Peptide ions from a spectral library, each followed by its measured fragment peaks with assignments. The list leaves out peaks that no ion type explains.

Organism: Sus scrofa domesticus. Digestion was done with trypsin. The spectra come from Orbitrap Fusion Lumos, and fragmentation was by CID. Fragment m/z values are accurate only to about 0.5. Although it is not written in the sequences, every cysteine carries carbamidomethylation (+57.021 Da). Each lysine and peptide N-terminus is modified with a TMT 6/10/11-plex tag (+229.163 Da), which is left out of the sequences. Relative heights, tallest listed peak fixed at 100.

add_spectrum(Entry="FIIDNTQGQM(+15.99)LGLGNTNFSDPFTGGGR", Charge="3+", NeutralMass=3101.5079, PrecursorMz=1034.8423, ions=[(346.15, 14, "y4"), (691.23, 77, "y7"), (692.29, 24, "y7 iso1"), (799.07, 28, "y16++"), (806.19, 27, "y8"), (839.14, 18, "b13++"), (855.69, 21, "y17++"), (893.31, 39, "y9"), (924.36, 12, "b15++"), (929.12, 17, "y18++"), (933.53, 14, "b6"), (965.87, 24, "b16-H2O++"), (975.24, 51, "b16++"), (1061.56, 13, "b7"), (1105.90, 100, "b18++"), (1154.39, 22, "y11"), (1246.62, 20, "b9"), (1255.51, 15, "y12"), (1393.55, 13, "b10"), (1426.51, 60, "y14"), (1427.47, 29, "y14 iso1"), (1676.78, 19, "b13"), (1677.70, 15, "b13 iso1")])
Confidence in the match: near certain

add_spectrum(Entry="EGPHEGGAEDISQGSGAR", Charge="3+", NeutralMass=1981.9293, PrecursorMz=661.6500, ions=[(325.83, 12, "b4++"), (390.31, 23, "y4"), (418.76, 14, "b6++"), (447.25, 46, "y5"), (547.36, 25, "b9++"), (604.76, 100, "b10++"), (841.10, 13, "b15++"), (890.32, 19, "y9"), (1019.64, 19, "y10")])
Confidence in the match: near certain